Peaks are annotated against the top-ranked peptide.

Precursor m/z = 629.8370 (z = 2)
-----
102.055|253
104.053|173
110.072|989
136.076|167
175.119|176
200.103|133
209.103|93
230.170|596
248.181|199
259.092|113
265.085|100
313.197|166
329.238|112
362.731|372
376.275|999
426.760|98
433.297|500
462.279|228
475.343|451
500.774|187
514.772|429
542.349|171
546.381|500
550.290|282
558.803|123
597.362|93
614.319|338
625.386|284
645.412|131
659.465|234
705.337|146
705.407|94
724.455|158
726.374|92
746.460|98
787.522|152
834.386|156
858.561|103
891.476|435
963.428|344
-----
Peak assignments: 265.085 is y2 +MD; 329.238 is b1 +(+229.16)-V; 625.386 is b4 +PQA; 724.455 is b5 +V; 104.053 is imm M; 230.170 is intact tag
ID: (+229.16)-VPQAVQAAMD
Probability: 0.85
Modified residues: a TMT 6/10/11-plex tag on the N-terminus
Elemental formula: C51[13C]4H92N13[15N]O17S
Protein match: Pyruvate:ferredoxin oxidoreductase (nifJ, A0ABX6NC80)
Organism: Oceanidesulfovibrio marinus
Measured neutral mass: 1257.659 Da
Cleavage: one end was not made by the enzyme
Residues whose order the peaks leave open: P2-A4, Q6-A8, M9-D10

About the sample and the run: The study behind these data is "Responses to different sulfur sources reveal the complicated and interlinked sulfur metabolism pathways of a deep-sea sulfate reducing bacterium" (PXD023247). Species of origin: Oceanidesulfovibrio marinus. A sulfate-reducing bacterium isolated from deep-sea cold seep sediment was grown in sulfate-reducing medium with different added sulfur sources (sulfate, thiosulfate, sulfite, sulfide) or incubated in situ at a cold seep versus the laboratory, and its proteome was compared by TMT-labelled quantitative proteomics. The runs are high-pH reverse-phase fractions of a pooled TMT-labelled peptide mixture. Sample details: run type: fraction series; strain: CS1; material: cells. Peptides were generated by digestion with trypsin. Fragmentation was carried out by HCD, with Q Exactive Plus as the instrument.